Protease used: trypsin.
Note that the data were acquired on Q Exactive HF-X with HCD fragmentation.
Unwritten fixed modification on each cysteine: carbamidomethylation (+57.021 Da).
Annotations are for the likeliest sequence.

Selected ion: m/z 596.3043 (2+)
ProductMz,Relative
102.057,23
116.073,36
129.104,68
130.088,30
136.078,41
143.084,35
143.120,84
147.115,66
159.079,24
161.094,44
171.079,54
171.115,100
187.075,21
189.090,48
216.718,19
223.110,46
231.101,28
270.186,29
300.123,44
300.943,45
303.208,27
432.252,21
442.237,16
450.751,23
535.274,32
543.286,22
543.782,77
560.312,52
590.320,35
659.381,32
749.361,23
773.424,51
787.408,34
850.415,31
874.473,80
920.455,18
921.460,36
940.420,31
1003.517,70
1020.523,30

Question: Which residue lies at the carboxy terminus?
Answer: Lysine (K).

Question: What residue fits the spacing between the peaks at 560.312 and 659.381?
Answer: The step is 99.069; valine (V) has residue mass 99.068 and matches it.

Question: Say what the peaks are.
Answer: y8 at 874.473, y10-H2O^2 at 543.782, y9 at 1003.517, y1-H2O at 129.104, y1 at 147.115, b2-H2O at 171.079, y5 at 560.312, y7 at 773.424, b2 at 189.090, a2 at 161.094, b3-H2O at 300.123, y6 at 659.381, y1-NH3 at 130.088, int(TE) at 231.101, y3 at 303.208, int(EG-CO) at 159.079, E immonium at 102.057, y5-NH3 at 543.286, int(EG) at 187.075, y4 at 432.252

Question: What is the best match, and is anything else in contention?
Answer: STETNVQEGVK 99%

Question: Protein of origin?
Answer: DUF4767 domain-containing protein (CKN69_05140, A0A7Z8G5T8, Carnobacterium divergens), residues 72 to 82.

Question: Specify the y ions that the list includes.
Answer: y1, y3, y4, y5, y6, y7, y8 and y9.

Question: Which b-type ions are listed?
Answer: b2.

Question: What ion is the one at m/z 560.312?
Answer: m/z 560.312 is identified as y5, representing the last 5 residues (QEGVK), charge 1+.